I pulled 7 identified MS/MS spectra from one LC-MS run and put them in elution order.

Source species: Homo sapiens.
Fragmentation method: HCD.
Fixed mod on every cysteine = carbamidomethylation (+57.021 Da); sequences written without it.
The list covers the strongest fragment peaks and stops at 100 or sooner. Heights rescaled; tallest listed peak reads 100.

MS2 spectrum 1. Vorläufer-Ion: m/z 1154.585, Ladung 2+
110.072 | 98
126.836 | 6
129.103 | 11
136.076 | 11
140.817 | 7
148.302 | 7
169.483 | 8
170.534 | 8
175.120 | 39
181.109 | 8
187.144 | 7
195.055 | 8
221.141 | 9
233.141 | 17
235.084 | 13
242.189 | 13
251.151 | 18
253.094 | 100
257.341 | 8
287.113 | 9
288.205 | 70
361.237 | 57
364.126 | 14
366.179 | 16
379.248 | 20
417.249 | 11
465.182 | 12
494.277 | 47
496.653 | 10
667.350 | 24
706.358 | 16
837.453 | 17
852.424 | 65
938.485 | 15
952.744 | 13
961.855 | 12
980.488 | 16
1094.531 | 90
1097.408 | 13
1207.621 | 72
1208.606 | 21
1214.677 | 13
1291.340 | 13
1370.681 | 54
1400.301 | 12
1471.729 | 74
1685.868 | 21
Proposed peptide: KLHDETLTYLNQGQSYEIR, 99%
Chemical formula: C101H158N28O34
Explained intensity: 78%
Peaks accounted for: [(175.120, "y1"), (288.205, "y2"), (417.249, "y3"), (667.350, "y5"), (852.424, "y7"), (980.488, "y8"), (1094.531, "y9"), (1207.621, "y10"), (1370.681, "y11"), (1471.729, "y12"), (1685.868, "y14"), (242.189, "b2"), (379.248, "b3"), (494.277, "b4"), (837.453, "b7"), (361.237, "b3-H2O"), (706.358, "b6-H2O"), (251.151, "internal LH"), (253.094, "internal HD"), (366.179, "internal LHD"), (110.072, "imm. H"), (136.076, "imm. Y")]

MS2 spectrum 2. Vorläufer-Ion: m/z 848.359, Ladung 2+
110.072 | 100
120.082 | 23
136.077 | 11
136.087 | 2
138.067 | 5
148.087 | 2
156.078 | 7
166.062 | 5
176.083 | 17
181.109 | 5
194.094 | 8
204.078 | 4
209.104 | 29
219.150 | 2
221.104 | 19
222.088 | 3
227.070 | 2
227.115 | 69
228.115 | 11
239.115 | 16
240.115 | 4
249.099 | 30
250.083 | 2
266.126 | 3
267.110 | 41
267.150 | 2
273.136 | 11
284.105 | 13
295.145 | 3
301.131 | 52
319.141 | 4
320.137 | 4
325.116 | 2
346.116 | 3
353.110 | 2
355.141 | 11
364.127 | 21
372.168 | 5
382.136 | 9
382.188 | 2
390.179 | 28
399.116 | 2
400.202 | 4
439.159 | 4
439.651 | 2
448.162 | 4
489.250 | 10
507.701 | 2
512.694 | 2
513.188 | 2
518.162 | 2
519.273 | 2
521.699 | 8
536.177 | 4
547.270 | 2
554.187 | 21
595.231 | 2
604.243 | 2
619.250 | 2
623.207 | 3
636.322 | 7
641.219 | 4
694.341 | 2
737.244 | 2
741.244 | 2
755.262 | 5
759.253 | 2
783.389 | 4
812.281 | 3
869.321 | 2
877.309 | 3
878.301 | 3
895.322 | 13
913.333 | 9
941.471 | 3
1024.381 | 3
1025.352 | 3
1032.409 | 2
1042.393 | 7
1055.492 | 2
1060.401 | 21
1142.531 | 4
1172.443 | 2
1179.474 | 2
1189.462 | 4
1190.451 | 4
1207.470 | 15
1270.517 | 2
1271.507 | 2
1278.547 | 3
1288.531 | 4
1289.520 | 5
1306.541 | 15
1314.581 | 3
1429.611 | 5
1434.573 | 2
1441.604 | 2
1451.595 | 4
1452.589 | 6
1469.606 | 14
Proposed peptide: HEDGDSNGTFFVYHA, 99%
Chemical formula: C75H98N20O26
Explained intensity: 78%
Peaks accounted for: [(227.115, "y2"), (390.179, "y3"), (489.250, "y4"), (636.322, "y5"), (783.389, "y6"), (1055.492, "y9"), (1142.531, "y10"), (1314.581, "y12"), (1429.611, "y13"), (267.110, "b2"), (382.136, "b3"), (439.159, "b4"), (554.187, "b5"), (641.219, "b6"), (755.262, "b7"), (812.281, "b8"), (913.333, "b9"), (1060.401, "b10"), (1207.470, "b11"), (604.243, "b11^2"), (1306.541, "b12"), (1469.606, "b13"), (209.104, "y2-H2O"), (372.168, "y3-H2O"), (249.099, "b2-H2O"), (364.127, "b3-H2O"), (536.177, "b5-H2O"), (623.207, "b6-H2O"), (895.322, "b9-H2O"), (448.162, "b9-H2O^2"), (1042.393, "b10-H2O"), (521.699, "b10-H2O^2"), (1189.462, "b11-H2O"), (1190.451, "b11-NH3"), (595.231, "b11-H2O^2"), (1288.531, "b12-H2O"), (1289.520, "b12-NH3"), (1451.595, "b13-H2O"), (1452.589, "b13-NH3"), (239.115, "a2"), (1032.409, "a10"), (1179.474, "a11"), (1278.547, "a12"), (1441.604, "a13"), (267.150, "internal FF-CO"), (273.136, "internal YH-CO"), (295.145, "internal FF"), (301.131, "internal YH"), (400.202, "internal VYH"), (547.270, "internal FVYH"), (110.072, "imm. H"), (120.082, "imm. F"), (136.077, "imm. Y")]

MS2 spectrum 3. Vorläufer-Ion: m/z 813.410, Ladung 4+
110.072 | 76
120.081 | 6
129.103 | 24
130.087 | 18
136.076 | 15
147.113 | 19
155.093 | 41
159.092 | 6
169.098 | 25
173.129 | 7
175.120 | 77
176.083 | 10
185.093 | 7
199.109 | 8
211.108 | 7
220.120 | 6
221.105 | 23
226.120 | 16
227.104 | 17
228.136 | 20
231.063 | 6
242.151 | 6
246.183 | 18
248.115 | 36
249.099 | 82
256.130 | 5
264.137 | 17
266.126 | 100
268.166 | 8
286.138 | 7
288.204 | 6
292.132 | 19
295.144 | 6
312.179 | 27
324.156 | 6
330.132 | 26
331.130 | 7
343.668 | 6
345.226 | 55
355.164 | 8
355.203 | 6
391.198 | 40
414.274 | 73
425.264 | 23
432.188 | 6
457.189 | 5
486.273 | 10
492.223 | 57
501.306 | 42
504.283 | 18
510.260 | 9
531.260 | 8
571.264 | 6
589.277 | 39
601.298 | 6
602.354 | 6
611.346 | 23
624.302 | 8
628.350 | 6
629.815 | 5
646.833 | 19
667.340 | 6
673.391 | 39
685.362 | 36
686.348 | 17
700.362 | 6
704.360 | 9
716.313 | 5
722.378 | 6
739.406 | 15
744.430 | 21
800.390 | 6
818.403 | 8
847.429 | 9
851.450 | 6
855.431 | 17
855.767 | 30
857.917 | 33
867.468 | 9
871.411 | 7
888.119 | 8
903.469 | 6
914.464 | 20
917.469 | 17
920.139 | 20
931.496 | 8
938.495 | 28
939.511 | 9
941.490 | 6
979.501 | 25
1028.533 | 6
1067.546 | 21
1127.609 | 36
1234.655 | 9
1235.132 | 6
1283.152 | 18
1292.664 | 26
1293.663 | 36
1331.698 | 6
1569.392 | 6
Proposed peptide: [Carbamyl]-EEPQLSPENEARLPPLQYVLCAATSPAVK, 90%
Chemical formula: C142H228N38O47S
Explained intensity: 15%
Peaks accounted for: [(147.113, "y1"), (246.183, "y2"), (414.274, "y4"), (501.306, "y5"), (602.354, "y6"), (673.391, "y7"), (744.430, "y8"), (129.103, "y1-H2O"), (130.087, "y1-NH3"), (242.151, "y5-H2O^2"), (136.076, "imm. Y")]

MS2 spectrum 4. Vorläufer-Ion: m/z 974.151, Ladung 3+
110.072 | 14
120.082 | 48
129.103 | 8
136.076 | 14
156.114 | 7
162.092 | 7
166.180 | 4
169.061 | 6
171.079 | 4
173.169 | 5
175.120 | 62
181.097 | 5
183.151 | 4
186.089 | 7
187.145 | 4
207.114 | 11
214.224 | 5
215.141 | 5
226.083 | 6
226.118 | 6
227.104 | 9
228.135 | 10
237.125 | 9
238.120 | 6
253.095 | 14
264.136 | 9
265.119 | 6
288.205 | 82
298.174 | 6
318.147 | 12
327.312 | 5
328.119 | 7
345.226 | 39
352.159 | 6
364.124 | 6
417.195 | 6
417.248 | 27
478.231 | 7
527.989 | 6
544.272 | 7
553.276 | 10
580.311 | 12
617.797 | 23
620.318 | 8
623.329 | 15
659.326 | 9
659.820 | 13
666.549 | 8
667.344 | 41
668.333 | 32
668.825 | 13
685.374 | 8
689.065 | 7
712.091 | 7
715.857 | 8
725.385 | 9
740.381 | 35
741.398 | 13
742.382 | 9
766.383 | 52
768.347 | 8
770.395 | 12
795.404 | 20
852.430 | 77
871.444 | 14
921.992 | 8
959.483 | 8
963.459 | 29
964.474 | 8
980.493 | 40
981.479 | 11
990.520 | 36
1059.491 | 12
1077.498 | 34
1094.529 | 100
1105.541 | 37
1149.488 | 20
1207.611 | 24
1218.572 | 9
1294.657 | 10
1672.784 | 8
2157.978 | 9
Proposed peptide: AATSPAVKLHEETLTYLNQGQSYEIR as its M+1 isotope, 90%
Chemical formula: C128H203N35O43
Explained intensity: 45%
Peaks accounted for: [(175.120, "y1"), (288.205, "y2"), (417.248, "y3"), (580.311, "y4"), (667.344, "y5"), (795.404, "y6"), (852.430, "y7"), (980.493, "y8"), (1094.529, "y9"), (1207.611, "y10"), (963.459, "y8-NH3"), (1077.498, "y9-NH3"), (226.118, "b3-H2O"), (186.089, "internal QG"), (187.145, "internal TL-CO"), (215.141, "internal TL"), (228.135, "internal LN"), (237.125, "internal TY-CO"), (265.119, "internal TY"), (110.072, "imm. H"), (136.076, "imm. Y")]

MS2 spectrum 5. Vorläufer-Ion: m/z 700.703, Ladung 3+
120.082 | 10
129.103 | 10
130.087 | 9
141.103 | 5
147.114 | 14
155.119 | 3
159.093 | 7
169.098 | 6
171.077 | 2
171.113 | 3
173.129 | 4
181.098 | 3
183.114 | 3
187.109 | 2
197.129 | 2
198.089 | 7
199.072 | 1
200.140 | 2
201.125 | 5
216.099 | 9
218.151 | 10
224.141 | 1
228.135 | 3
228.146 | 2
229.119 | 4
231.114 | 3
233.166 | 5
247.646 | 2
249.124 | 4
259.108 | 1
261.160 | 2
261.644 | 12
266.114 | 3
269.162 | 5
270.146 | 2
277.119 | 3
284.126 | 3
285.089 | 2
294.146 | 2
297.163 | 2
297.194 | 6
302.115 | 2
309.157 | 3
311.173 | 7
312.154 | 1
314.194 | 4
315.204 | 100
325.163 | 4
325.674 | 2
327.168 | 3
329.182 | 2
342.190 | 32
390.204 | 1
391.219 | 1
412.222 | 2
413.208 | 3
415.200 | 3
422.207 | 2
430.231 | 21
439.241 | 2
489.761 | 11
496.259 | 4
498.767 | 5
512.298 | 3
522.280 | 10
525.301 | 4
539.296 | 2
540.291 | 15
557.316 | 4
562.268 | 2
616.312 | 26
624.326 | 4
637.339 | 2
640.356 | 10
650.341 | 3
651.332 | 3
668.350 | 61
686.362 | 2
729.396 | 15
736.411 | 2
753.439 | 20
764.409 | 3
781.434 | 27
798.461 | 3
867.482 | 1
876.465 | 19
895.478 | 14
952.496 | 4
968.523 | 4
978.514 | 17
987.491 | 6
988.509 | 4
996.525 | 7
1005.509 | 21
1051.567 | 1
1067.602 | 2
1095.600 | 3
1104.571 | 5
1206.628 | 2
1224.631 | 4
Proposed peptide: RANPTQLNTVEFLWDPAK, 99%
Chemical formula: C95H146N26O28
Explained intensity: 88%
Peaks accounted for: [(147.114, "y1"), (218.151, "y2"), (315.204, "y3"), (430.231, "y4"), (616.312, "y5"), (729.396, "y6"), (876.465, "y7"), (1005.509, "y8"), (1104.571, "y9"), (228.146, "b2"), (342.190, "b3"), (439.241, "b4"), (540.291, "b5"), (668.350, "b6"), (781.434, "b7"), (391.219, "b7^2"), (895.478, "b8"), (996.525, "b9"), (498.767, "b9^2"), (1095.600, "b10"), (1224.631, "b11"), (686.362, "b12^2"), (129.103, "y1-H2O"), (130.087, "y1-NH3"), (200.140, "y2-H2O"), (201.125, "y2-NH3"), (297.194, "y3-H2O"), (412.222, "y4-H2O"), (413.208, "y4-NH3"), (987.491, "y8-H2O"), (325.163, "b3-NH3"), (522.280, "b5-H2O"), (261.644, "b5-H2O^2"), (650.341, "b6-H2O"), (325.674, "b6-H2O^2"), (764.409, "b7-NH3"), (978.514, "b9-H2O"), (489.761, "b9-H2O^2"), (539.296, "b10-H2O^2"), (1206.628, "b11-H2O"), (314.194, "a3"), (512.298, "a5"), (640.356, "a6"), (753.439, "a7"), (867.482, "a8"), (1067.602, "a10"), (141.103, "internal PA-CO"), (169.098, "internal PA"), (198.089, "internal NT-H2O"), (216.099, "internal NT"), (228.135, "internal LN"), (229.119, "internal VE"), (233.166, "internal FL-CO"), (249.124, "internal EF-CO"), (259.108, "internal EF-H2O"), (261.160, "internal FL"), (277.119, "internal EF"), (284.126, "internal DPA"), (302.115, "internal WD"), (309.157, "internal PTQ-H2O"), (311.173, "internal LNT-H2O"), (327.168, "internal PTQ"), (329.182, "internal LNT"), (390.204, "internal EFL"), (415.200, "internal LWD"), (562.268, "internal FLWD"), (120.082, "imm. F"), (159.093, "imm. W")]

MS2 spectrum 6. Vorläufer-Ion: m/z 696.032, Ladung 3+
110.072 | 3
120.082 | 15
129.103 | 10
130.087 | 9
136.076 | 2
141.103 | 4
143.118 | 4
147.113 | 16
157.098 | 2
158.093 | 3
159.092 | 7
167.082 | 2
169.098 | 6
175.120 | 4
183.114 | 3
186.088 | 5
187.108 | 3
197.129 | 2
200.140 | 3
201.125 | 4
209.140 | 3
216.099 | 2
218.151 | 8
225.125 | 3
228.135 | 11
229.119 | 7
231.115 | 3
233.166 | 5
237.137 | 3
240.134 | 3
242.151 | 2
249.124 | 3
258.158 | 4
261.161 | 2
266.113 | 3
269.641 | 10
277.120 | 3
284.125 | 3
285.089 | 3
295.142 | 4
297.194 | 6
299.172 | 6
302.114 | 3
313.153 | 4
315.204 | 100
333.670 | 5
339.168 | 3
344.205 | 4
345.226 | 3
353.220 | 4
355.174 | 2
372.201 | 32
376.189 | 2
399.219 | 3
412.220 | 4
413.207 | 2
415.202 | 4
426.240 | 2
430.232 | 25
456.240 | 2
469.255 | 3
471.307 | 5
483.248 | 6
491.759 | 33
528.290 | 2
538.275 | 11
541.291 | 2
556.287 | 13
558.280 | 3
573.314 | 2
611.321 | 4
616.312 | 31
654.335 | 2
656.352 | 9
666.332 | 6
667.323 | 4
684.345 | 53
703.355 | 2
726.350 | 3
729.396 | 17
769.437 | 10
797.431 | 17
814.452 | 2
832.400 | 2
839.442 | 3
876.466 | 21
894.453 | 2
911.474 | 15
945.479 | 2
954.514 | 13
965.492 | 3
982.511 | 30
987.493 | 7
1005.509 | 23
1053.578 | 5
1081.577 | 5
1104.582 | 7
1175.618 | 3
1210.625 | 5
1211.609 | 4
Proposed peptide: RTNPSQLNAVEFLWDPAK, 99%
Chemical formula: C94H144N26O28
Explained intensity: 88%
Peaks accounted for: [(147.113, "y1"), (218.151, "y2"), (315.204, "y3"), (430.232, "y4"), (616.312, "y5"), (729.396, "y6"), (876.466, "y7"), (1005.509, "y8"), (1104.582, "y9"), (1175.618, "y10"), (965.492, "y17^2"), (258.158, "b2"), (372.201, "b3"), (469.255, "b4"), (556.287, "b5"), (684.345, "b6"), (797.431, "b7"), (399.219, "b7^2"), (911.474, "b8"), (456.240, "b8^2"), (982.511, "b9"), (491.759, "b9^2"), (1081.577, "b10"), (541.291, "b10^2"), (1210.625, "b11"), (129.103, "y1-H2O"), (130.087, "y1-NH3"), (200.140, "y2-H2O"), (201.125, "y2-NH3"), (297.194, "y3-H2O"), (412.220, "y4-H2O"), (413.207, "y4-NH3"), (987.493, "y8-H2O"), (355.174, "b3-NH3"), (538.275, "b5-H2O"), (269.641, "b5-H2O^2"), (666.332, "b6-H2O"), (667.323, "b6-NH3"), (333.670, "b6-H2O^2"), (894.453, "b8-NH3"), (483.248, "b9-NH3^2"), (344.205, "a3"), (528.290, "a5"), (656.352, "a6"), (769.437, "a7"), (954.514, "a9"), (141.103, "internal PA-CO"), (158.093, "internal NA-CO"), (169.098, "internal PA"), (186.088, "internal NA"), (216.099, "internal TN"), (228.135, "internal LN"), (229.119, "internal VE"), (233.166, "internal FL-CO"), (242.151, "internal QL"), (249.124, "internal EF-CO"), (261.161, "internal FL"), (277.120, "internal EF"), (284.125, "internal DPA"), (295.142, "internal TNP-H2O"), (299.172, "internal LNA"), (302.114, "internal WD"), (313.153, "internal TNP"), (376.189, "internal VEF"), (415.202, "internal LWD"), (426.240, "internal PSQL"), (611.321, "internal PSQLNA"), (120.082, "imm. F"), (159.092, "imm. W")]

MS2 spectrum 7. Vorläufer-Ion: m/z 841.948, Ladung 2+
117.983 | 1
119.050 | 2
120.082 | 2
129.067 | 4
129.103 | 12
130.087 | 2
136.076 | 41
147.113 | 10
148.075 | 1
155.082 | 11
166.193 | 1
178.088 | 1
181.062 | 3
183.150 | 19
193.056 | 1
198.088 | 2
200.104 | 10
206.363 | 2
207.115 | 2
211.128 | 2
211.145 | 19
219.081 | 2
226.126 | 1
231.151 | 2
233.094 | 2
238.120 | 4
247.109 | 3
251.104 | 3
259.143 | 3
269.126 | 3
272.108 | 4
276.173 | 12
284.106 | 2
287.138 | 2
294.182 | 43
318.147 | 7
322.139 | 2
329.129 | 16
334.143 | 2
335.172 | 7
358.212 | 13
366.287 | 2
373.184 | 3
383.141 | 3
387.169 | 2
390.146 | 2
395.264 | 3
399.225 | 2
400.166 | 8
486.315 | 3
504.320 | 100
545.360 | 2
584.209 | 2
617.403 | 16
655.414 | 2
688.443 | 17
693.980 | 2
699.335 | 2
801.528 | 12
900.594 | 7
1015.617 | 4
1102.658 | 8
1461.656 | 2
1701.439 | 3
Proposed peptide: AGAYSMSDVLALPIFK, 95%
Chemical formula: C78H123N17O22S
Explained intensity: 74%
Peaks accounted for: [(147.113, "y1"), (294.182, "y2"), (504.320, "y4"), (617.403, "y5"), (688.443, "y6"), (801.528, "y7"), (900.594, "y8"), (1015.617, "y9"), (1102.658, "y10"), (129.067, "b2"), (200.104, "b3"), (129.103, "y1-H2O"), (130.087, "y1-NH3"), (276.173, "y2-H2O"), (183.150, "internal LP-CO"), (211.145, "internal LP"), (219.081, "internal SM"), (233.094, "internal YS-H2O"), (251.104, "internal YS"), (322.139, "internal AYS"), (358.212, "internal PIF"), (395.264, "internal LALP"), (399.225, "internal DVLA"), (120.082, "imm. F"), (136.076, "imm. Y")]